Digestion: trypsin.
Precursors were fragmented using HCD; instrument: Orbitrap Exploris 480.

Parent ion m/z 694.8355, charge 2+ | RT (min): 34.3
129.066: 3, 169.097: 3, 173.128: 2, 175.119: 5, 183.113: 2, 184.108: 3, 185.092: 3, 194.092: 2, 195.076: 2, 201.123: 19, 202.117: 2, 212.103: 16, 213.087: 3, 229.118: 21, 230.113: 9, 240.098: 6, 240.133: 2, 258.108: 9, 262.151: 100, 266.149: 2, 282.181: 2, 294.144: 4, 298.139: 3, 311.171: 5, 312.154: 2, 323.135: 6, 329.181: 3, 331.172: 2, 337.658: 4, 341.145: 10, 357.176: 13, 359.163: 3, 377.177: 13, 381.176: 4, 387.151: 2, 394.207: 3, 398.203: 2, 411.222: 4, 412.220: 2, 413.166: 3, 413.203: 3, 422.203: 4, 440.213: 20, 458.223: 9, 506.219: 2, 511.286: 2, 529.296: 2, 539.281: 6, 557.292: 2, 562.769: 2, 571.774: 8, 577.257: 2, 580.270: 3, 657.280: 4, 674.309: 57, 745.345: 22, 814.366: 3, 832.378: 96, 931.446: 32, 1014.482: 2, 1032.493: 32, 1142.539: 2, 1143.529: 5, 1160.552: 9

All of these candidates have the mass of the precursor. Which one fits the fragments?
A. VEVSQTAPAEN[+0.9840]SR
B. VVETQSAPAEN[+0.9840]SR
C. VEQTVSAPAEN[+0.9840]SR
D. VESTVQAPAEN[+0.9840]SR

Candidate C, VEQTVSAPAEN[+0.9840]SR. b and y ions that find a matching peak: 10 for A, 10 for B, 16 for C and 10 for D.

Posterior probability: 99%
Ions assigned: int(AP) at 169.097 | y1+ at 175.119 | a2+ at 201.123 | int(QT-CO) at 202.117 | int(QT-H2O) at 212.103 | b2+ at 229.118 | int(QT) at 230.113 | int(EQ-H2O) at 240.098 | int(APA) at 240.133 | int(EQ) at 258.108 | y2+ at 262.151 | int(PAE) at 298.139 | a3+ at 329.181 | y6++ at 337.658 | b3+ at 357.176 | y3-H2O+ at 359.163 | y3+ at 377.177 | int(PAEN[+0.9840]) at 413.166 | b4-H2O+ at 440.213 | b4+ at 458.223 | y4+ at 506.219 | a5+ at 529.296 | b5-H2O+ at 539.281 | b5+ at 557.292 | y11-H2O++ at 571.774 | y5+ at 577.257 | y6-NH3+ at 657.280 | y6+ at 674.309 | y7+ at 745.345 | y8-H2O+ at 814.366 | y8+ at 832.378 | y9+ at 931.446 | y10-H2O+ at 1014.482 | y10+ at 1032.493 | y11-H2O+ at 1142.539 | y11-NH3+ at 1143.529 | y11+ at 1160.552